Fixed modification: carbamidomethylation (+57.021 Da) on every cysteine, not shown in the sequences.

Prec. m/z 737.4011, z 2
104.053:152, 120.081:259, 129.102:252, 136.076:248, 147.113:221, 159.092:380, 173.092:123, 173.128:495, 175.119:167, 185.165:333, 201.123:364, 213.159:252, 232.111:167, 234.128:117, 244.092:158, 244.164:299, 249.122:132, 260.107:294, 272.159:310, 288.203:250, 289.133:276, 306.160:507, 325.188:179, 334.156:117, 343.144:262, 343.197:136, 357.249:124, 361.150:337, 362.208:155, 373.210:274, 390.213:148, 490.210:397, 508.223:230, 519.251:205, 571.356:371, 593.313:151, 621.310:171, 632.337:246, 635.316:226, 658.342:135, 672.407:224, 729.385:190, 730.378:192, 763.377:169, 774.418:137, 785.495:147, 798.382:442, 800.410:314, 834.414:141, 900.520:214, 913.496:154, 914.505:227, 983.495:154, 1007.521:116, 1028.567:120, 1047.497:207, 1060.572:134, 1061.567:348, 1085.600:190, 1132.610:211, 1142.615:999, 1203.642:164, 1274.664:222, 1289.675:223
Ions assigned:
F immonium 120.08
y1-H2O 129.10
y1 147.11
a2 173.13
b2 201.12
a3 244.16
b3 272.16
b4-H2O 325.19
b4 343.20
y3 373.21
y12-NH3 2+ 593.31
y6 658.34
y7 729.39
y8 800.41
y9 913.50
y10 1060.57
Assignment: SIAAAFIAAGIDPEK
Probability: 99%
Modifications: none
Elemental formula: C67H108N16O21
Theoretical neutral mass: 1472.7875 Da
Error: +0.1 ppm
Explained intensity: 25%
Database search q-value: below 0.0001
Observed mass: 1472.788 Da
Residues the ladder does not order: S1-I2, G10-D12, P13-E14
Probable second peptide in the scan: WFGGGADLTPVLSR, charge 2, m/z 738.39; its peaks: y1 175.12, b2 334.16, y5 571.36, y6 672.41, y8 900.52, y10 1028.57, y11 1085.60, y12 1142.62, y13 1289.68

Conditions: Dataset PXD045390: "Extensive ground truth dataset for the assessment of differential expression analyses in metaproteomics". The proteins underwent trypsin digestion. Instrument: Orbitrap Exploris 480 (fragmentation by HCD).